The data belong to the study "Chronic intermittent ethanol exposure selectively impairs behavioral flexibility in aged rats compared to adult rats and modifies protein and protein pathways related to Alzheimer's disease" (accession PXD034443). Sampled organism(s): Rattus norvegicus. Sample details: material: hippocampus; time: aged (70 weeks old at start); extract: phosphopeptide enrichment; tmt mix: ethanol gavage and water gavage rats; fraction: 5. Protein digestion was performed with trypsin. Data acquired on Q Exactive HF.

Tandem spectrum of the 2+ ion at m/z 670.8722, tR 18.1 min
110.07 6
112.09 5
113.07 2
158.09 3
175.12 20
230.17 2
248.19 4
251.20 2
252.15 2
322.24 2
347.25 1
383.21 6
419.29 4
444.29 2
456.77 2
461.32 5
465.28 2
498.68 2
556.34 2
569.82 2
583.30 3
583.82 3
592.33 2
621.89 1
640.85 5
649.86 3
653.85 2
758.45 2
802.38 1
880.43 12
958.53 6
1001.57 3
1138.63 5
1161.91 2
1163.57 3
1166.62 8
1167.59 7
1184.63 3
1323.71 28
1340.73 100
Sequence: [TMTpro]-RPAEAEAHR - 0.95
PTMs: a TMTpro tag on the N-terminus | Precursor mass error: +1.3 ppm | Explained intensity: 67% | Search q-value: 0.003 | Protein match: Flotillin-2 (Flot2, Q9Z2S9) | Residues: 288-296 | Protein's organism: Rattus norvegicus | Observed mass: 1339.730 Da | Residues whose order the peaks leave open: P2-E4, A5-E6, A7-H8
Labelled peaks:
| m/z | ion |
|---|---|
| 175.12 | y(1) |
| 383.21 | y(3) |
| 583.30 | y(5) |
| 880.43 | y(8) |
| 461.32 | b(1) |
| 758.45 | b(4) |
| 958.53 | b(6) |
| 1166.62 | b(8) |
| 583.82 | b(8)++ |
| 158.09 | y(1)-NH3 |
| 1138.63 | a(8) |
| 1340.73 | p |
| 110.07 | imm(H) |
| 112.09 | imm(R-NH3) |